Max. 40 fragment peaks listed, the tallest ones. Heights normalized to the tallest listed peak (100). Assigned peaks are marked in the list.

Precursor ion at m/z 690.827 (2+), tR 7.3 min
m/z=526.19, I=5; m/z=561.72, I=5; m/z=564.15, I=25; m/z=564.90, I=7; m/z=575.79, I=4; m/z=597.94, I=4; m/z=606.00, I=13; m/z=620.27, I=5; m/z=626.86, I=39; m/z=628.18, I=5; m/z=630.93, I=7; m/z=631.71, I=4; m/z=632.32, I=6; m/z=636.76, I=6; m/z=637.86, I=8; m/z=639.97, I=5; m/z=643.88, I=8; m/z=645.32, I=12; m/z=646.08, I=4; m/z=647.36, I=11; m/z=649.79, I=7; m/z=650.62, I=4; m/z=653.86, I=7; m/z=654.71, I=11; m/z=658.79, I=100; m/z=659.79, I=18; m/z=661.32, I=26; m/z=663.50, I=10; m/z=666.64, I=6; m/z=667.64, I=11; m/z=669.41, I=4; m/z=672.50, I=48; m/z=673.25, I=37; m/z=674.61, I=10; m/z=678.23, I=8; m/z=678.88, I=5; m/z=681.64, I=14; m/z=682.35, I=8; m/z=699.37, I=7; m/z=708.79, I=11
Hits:
1. [+229.1629]-HLSSEEM[+15.9949]M[+15.9949]R (good)
Modifications: a TMT 6/10/11-plex tag on the N-terminus, oxidation on M7 and oxidation on M8
Molecular formula: C52[13C]4H94N15[15N]O20S2
Monoisotopic mass: 1379.6376 Da
Bonds covered: 0 of 8
Order not shown by the fragments: H1-R9

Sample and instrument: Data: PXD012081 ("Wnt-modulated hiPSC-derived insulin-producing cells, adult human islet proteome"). The sample material stems from Homo sapiens. Sample conditions: run type: fraction series; material: hiPSC-derived pancreatic endocrine cells and adult pancreatic islets (mixed in TMT pool); extract: basic pH reversed-phase peptide fraction. Cleaved with trypsin. Run on Orbitrap Fusion, fragmented with CID. The fragment scans are low resolution (about ±0.5 m/z).